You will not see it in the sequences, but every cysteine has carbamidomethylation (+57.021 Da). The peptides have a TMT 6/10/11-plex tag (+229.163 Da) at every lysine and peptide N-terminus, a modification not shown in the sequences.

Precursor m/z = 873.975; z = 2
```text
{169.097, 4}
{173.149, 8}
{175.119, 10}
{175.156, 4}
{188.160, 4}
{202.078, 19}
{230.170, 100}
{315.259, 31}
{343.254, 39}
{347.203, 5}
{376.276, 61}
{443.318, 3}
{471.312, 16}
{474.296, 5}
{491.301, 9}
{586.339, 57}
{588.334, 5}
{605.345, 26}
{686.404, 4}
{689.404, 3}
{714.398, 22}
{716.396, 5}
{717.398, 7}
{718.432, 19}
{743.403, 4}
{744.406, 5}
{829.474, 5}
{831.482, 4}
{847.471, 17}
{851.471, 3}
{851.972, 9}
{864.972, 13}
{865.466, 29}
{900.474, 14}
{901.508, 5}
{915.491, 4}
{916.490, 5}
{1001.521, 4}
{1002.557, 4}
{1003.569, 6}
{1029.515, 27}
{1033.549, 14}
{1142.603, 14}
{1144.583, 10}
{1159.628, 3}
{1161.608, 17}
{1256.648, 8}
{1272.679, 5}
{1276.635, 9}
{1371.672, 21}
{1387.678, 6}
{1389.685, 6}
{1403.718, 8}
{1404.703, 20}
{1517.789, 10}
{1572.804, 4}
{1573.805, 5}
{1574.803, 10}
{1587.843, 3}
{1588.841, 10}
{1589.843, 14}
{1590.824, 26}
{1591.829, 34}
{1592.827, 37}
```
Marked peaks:
376.276 y1
491.301 y2
605.345 y3
718.432 y4
847.471 y5
1033.549 y6
1161.608 y7
1276.635 y8
1404.703 y9
343.254 b1
471.312 b2
586.339 b3
714.398 b4
900.474 b5
1029.515 b6
1142.603 b7
1256.648 b8
1371.672 b9
1144.583 y7-NH3
1387.678 y9-NH3
315.259 a1
443.318 a2
686.404 a4
1001.521 a6
864.972 prec-H2O++
865.466 prec-NH3++
230.170 intact tag
Suggested sequence: IQDQWEINDK - very high, 99%
Modified residues: only the fixed ones
Theoretical neutral mass: 1745.9354 Da
Matched intensity: 67%
Bond coverage: 9 of 9
Peptide ends: one end was not made by the enzyme

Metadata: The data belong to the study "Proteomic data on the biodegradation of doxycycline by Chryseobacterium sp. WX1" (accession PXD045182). Derived from Chryseobacterium sp. P567. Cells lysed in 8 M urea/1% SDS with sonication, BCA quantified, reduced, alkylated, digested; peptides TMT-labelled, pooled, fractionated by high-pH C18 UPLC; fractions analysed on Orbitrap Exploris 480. The sample: strain: WX1; material: cells; time: 24 h; medium: doxycycline degradation medium. The digestion used trypsin. Instrument = Orbitrap Exploris 480; fragmentation = HCD.